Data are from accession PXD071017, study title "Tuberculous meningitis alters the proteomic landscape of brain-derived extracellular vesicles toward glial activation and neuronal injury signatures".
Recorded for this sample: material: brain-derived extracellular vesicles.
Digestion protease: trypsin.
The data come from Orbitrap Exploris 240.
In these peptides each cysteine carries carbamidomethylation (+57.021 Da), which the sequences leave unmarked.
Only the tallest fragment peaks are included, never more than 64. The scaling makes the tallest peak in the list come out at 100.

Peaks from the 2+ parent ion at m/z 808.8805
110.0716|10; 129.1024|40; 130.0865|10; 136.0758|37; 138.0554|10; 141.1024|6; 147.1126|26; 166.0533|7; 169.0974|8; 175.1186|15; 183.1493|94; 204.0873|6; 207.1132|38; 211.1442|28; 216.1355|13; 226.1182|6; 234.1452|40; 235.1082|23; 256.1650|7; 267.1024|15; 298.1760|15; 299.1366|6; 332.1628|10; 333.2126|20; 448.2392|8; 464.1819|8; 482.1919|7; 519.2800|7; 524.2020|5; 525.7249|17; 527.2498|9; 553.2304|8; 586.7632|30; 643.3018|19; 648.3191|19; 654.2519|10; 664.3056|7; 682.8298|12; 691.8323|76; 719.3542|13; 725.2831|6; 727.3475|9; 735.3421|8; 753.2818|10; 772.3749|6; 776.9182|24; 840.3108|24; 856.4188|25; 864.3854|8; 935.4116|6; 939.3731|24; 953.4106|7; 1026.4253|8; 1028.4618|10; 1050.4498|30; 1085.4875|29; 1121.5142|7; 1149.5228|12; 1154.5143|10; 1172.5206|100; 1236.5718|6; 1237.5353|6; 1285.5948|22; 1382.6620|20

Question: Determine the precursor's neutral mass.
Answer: Evaluating 2 × (m/z − 1.00728) gives 1615.746 Da.

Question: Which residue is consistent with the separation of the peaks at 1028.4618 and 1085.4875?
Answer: For a gap of 57.0257, the match is glycine (G), with residue mass 57.0215.

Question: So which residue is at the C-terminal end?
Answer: K (lysine).

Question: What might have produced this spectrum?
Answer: {"YAPISGGDHAEADVSK": "99%"}

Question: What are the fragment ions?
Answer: 147.1126 (y1); 234.1452 (y2); 333.2126 (y3); 448.2392 (y4); 519.2800 (y5); 648.3191 (y6); 719.3542 (y7); 856.4188 (y8); 1028.4618 (y10); 1085.4875 (y11); 1172.5206 (y12); 586.7632 (y12²⁺); 1285.5948 (y13); 643.3018 (y13²⁺); 1382.6620 (y14); 691.8323 (y14²⁺); 727.3475 (y15²⁺); 235.1082 (b2); 332.1628 (b3); 129.1024 (y1-H2O); 130.0865 (y1-NH3); 216.1355 (y2-H2O); 1154.5143 (y12-H2O); 682.8298 (y14-H2O²⁺); 207.1132 (a2); 141.1024 (internal AP-CO); 169.0974 (internal AP); 183.1493 (internal PI-CO); 211.1442 (internal PI); 298.1760 (internal PIS); 527.2498 (internal PISGGD); 110.0716 (H immonium); 136.0758 (Y immonium)

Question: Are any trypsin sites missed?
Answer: None present.